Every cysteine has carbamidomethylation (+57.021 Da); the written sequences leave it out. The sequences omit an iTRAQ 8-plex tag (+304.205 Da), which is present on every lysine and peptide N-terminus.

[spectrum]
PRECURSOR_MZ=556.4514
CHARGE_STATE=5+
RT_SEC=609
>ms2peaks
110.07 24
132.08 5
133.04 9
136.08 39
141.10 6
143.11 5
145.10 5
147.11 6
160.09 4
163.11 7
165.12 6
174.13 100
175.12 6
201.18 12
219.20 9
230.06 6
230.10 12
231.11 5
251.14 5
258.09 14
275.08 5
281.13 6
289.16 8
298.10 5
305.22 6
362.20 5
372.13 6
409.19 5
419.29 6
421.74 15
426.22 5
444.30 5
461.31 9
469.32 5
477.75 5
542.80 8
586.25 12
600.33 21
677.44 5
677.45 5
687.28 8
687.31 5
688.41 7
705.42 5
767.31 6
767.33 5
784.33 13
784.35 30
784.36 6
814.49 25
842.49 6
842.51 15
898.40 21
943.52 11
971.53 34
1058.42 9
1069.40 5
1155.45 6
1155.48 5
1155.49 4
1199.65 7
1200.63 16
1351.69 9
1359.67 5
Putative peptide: RPFHEIDCTYPCNPTCHNR [0.99]
Chemical formula: C110[13C]7H176N37[15N]O35S3
Matched intensity: 44%
Backbone bonds with an ion: 13 of 18
Observed mass: 2777.221 Da
Order not fixed by the main ion series: P2-H4, I6-D7, T9-Y10, P14-T15
Marked peaks: 175.12 y1+, 289.16 y2+, 426.22 y3+, 586.25 y4+, 784.35 y6+, 898.40 y7+, 1058.42 y8+, 1155.48 y9+, 461.31 b1+, 842.49 b4+, 971.53 b5+, 1199.65 b7+, 600.33 b7++, 1359.67 b8+, 409.19 y3-NH3+, 767.33 y6-NH3+, 688.41 b3-NH3+, 477.75 b5-NH3++, 677.44 a3+, 814.49 a4+, 372.13 PCN internal, 110.07 imm(H), 133.04 imm(C(cam)), 136.08 imm(Y)

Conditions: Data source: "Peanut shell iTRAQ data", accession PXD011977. The sample was taken from Arachis hypogaea. Proteins were cut into peptides with trypsin. MS used: TripleTOF 5600.